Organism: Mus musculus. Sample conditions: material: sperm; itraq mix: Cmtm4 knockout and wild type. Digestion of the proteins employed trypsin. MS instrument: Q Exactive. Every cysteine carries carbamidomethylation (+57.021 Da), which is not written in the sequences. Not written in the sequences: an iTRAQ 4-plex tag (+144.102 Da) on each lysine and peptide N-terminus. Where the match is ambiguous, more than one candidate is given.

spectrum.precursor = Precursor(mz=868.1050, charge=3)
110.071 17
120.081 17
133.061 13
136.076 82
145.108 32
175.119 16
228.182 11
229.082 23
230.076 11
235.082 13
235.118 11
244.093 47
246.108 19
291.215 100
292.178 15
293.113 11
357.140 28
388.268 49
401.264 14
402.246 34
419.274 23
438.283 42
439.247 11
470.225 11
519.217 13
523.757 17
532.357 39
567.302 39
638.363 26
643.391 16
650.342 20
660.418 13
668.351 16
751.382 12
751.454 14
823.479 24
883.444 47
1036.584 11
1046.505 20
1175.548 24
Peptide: FFQTTNYELVDNYYQLQK, probability 0.99
Formula: C116[13C]6H176N26[15N]2O35
Precursor mass error: -2.4 ppm
Matched intensity: 62%
Cleavages seen: 12 of 17
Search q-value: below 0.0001
Observed mass: 2601.293 Da
What each peak is:
m/z 291.215: y1+
m/z 136.076: Imm-Y
m/z 883.444: b6+
m/z 532.357: y3+
m/z 567.302: b3+
m/z 402.246: y2-NH3+
m/z 145.108: whole tag
m/z 823.479: y5+
m/z 1175.548: b8+
m/z 419.274: y2+
m/z 1046.505: b7+
m/z 650.342: b4-H2O+
m/z 120.081: Imm-F
m/z 643.391: y4-NH3+
m/z 668.351: b4+
m/z 292.178: b1+
m/z 401.264: y2-H2O+
m/z 660.418: y4+
m/z 751.382: b5-H2O+
m/z 439.247: b2+
m/z 230.076: int DN
m/z 293.113: int YE